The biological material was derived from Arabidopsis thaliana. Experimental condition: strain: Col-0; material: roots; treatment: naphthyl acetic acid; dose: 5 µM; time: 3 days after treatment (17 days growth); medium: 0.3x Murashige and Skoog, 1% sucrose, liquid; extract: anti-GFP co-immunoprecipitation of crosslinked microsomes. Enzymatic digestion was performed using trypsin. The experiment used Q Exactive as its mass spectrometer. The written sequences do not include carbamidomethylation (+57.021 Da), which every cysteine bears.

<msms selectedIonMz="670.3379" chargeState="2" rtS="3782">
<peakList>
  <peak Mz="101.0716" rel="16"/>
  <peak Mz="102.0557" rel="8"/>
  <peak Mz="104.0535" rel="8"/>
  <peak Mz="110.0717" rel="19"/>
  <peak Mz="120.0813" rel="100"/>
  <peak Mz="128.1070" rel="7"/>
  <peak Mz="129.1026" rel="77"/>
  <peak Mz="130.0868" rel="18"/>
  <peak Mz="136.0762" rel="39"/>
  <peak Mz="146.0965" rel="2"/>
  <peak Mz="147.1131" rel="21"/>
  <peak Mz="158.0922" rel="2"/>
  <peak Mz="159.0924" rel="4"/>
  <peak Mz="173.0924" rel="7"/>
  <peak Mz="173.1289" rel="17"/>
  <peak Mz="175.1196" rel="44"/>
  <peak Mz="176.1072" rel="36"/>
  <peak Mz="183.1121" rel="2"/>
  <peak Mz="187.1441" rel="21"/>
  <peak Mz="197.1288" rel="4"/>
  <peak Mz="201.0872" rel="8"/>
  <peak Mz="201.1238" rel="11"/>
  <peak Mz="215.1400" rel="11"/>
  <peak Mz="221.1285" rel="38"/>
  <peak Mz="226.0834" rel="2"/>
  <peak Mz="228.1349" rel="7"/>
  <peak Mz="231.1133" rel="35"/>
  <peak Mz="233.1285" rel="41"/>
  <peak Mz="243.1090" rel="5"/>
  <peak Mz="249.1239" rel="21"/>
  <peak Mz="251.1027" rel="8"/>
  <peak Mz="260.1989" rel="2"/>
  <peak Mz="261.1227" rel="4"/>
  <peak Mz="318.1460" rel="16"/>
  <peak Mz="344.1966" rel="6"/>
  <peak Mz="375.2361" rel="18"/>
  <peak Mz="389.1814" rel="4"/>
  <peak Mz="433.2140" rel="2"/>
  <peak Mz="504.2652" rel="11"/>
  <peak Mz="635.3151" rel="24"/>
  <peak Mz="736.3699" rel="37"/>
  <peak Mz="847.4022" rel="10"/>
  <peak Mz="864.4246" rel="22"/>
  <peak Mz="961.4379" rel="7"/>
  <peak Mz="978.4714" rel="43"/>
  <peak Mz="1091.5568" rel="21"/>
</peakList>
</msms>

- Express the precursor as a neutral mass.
  Mass (neutral) 1338.661 Da, computed as (m/z − 1.00728) × 2.

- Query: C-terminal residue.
  Residue: arginine (R).

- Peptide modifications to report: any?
  No.

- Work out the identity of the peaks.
  120.0813 immonium F, 175.1196 y1, 978.4714 y8, 221.1285 a2, 736.3699 y6, 231.1133 b2-H2O, 635.3151 y5, 864.4246 y7, 187.1441 int. TL-CO, 1091.5568 y9, 249.1239 b2, 375.2361 y3, 173.1289 int. SI-CO, 101.0716 immonium Q, 215.1400 int. TL, 201.1238 int. SI, 847.4022 y7-NH3, 102.0557 immonium E, 104.0535 immonium M, 961.4379 y8-NH3, 228.1349 int. LN, 344.1966 b3-H2O, 243.1090 int. NQ, 197.1288 int. TL-H2O, 158.0922 y1-NH3, 183.1121 int. SI-H2O

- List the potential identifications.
  FTLNQTMESIR
Estimated confidence: 0.99